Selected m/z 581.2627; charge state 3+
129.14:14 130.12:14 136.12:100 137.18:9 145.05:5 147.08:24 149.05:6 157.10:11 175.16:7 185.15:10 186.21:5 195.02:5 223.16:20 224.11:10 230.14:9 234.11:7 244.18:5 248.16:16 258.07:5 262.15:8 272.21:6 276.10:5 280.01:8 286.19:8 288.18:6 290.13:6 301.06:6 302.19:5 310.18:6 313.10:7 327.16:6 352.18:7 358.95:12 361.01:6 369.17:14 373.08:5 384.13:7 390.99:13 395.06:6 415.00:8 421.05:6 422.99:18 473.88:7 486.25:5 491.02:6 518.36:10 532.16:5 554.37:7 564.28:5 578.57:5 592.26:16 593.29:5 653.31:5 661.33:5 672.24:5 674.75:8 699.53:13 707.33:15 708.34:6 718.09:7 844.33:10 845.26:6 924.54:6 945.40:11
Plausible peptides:
* Y(ph)DPCAAVPGAPGPPPPR	50%
Fragment matches: 175.16 y1; 272.21 y2; 369.17 y3; 185.15 y3++; 592.26 y13++; 358.95 b2; 157.10 y1-H2O; 352.18 y3-NH3; 699.53 y7-H2O

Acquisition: Species: Mus musculus. What were the spectra measured on? Orbitrap Fusion Lumos. Low-resolution MS/MS; allow 0.5 m/z on fragment masses.